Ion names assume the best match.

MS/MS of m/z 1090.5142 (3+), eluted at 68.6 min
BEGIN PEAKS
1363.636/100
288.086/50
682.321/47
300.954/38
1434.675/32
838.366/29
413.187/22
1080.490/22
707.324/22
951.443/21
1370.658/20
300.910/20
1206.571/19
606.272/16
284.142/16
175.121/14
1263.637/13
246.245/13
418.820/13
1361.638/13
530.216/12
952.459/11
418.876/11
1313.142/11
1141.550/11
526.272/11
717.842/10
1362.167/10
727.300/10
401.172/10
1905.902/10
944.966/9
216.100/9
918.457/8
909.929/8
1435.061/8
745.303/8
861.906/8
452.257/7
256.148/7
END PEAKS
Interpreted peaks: y1 175.121 | y5 606.272 | y6 707.324 | y7 838.366 | y8 951.443 | y9 1080.490 | y11 1363.636 | y11(2+) 682.321 | y12 1434.675 | y12(2+) 717.842 | y21(2+) 1206.571 | y24(2+) 1370.658 | b3 288.086 | b4 401.172 | b5 530.216 | b7 745.303 | b16(2+) 861.906 | y24-H2O(2+) 1361.638 | y24-NH3(2+) 1362.167 | b7-H2O 727.300 | b17-NH3(2+) 909.929 | b18-H2O(2+) 944.966 | internal NT 216.100 | internal PW-CO 256.148 | internal PW 284.142 | internal PWE 413.187 | internal PWEI 526.272
Putative IDs:
1. DGDLENTLEDVAQHANLAPWEIMTGMQDR [0.90]
Elemental formula: C137H213N39O50S2
Matched intensity: 76%
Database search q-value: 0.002

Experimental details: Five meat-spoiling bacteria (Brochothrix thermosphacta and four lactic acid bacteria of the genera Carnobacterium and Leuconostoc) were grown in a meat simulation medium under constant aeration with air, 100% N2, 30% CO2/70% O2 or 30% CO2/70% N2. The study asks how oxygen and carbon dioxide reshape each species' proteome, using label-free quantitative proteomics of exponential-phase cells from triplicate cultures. Conditions of this sample: material: bacterial cells; medium: meat simulation medium; time: exponential growth phase. Protease for the digest: trypsin. How were the spectra acquired? On Q Exactive HF-X, using HCD.